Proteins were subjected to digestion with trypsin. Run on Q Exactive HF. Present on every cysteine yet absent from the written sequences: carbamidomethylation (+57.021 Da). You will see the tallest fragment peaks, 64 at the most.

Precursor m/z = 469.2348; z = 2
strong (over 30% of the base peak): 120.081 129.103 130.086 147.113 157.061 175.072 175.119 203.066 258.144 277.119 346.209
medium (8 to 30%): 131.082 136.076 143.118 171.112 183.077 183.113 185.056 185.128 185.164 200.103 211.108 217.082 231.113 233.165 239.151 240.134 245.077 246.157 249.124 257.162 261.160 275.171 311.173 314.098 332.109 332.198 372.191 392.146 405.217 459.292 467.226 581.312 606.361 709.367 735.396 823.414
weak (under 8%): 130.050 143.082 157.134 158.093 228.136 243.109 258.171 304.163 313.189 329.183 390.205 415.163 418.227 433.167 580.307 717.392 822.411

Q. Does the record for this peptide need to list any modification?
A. No, none to report.

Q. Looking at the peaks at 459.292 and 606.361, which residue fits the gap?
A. The interval measures 147.069 and matches phenylalanine (F), residue mass 147.068.

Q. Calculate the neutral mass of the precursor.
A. Multiplying (m/z − 1.00728) by 2 gives a neutral mass of 936.455 Da.

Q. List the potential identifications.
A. SDEFIAQK
Est. probability: 99%

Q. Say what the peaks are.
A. y1 +K 147.113 | y2 +Q 275.171 | y3 +A 346.209 | y4 +I 459.292 | y5 +F 606.361 | b2 +SD 203.066 | b3 +E 332.109 | y1-H2O 129.103 | y1-NH3 130.086 | y2-H2O 257.162 | y2-NH3 258.144 | y3-NH3 329.183 | y6-H2O 717.392 | b2-H2O 185.056 | b3-H2O 314.098 | a2 175.072 | int(IA-CO) 157.134 | int(IA) 185.128 | int(AQ) 200.103 | int(DE-CO) 217.082 | int(FI-CO) 233.165 | int(DE) 245.077 | int(EF-CO) 249.124 | int(FI) 261.160 | int(EF) 277.119 | int(IAQ) 313.189 | int(FIA) 332.198 | int(EFI-H2O) 372.191 | int(EFI) 390.205 | int(DEF) 392.146 | Imm-F 120.081

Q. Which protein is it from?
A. Triosephosphate isomerase (tpiA, B4F161, Proteus mirabilis), residues 105 to 112.

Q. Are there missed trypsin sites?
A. No, none.